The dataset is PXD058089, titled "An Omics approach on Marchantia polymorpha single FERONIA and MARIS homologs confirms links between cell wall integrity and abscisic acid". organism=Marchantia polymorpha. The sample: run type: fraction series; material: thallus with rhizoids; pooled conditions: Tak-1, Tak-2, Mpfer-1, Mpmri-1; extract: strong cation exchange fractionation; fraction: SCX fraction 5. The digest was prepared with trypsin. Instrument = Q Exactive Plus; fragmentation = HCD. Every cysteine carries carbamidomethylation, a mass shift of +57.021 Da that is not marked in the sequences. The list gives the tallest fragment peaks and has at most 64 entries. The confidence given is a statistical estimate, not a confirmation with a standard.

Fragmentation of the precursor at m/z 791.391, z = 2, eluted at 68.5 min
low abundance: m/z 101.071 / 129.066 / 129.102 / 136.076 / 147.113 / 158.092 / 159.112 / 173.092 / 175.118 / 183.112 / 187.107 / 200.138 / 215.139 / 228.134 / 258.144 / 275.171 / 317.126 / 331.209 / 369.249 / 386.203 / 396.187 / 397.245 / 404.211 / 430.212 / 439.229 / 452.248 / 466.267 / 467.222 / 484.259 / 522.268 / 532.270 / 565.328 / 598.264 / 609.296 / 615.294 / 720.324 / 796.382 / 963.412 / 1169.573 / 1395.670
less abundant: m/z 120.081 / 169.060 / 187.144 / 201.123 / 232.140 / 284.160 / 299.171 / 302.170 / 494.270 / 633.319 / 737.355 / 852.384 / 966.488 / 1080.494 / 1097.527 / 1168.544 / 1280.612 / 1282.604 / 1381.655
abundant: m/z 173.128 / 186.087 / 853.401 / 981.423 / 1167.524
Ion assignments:
m/z 175.12: y1 +R
m/z 232.14: y2 +G
m/z 331.21: y3 +V
m/z 494.27: y4 +Y
m/z 609.30: y5 +D
m/z 737.36: y6 +Q
m/z 852.38: y7 +D
m/z 981.42: y8 +E
m/z 1080.49: y9 +V
m/z 1167.52: y10 +S
m/z 1280.61: y11 +L
m/z 1381.66: y12 +T
m/z 201.12: b2 +TV
m/z 302.17: b3 +T
m/z 158.09: y1-17
m/z 720.32: y6-17
m/z 963.41: y8-18
m/z 183.11: b2-18
m/z 284.16: b3-18
m/z 397.25: b4-18
m/z 173.13: a2
m/z 159.11: internal SV-28
m/z 187.11: internal SV
m/z 187.14: internal TL-28
m/z 215.14: internal TL
m/z 101.07: Q immonium
m/z 136.08: Y immonium
Call: TVTLSVEDQDYVGR
Estimated confidence: very strong
PTMs: none | Calculated monoisotopic mass: 1580.7682 Da | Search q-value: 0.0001 | Protein match: Probable ATP-dependent 6-phosphofructokinase (AXG93_2528s1340, A0A176WNN5) | Neutral mass: 1580.767 Da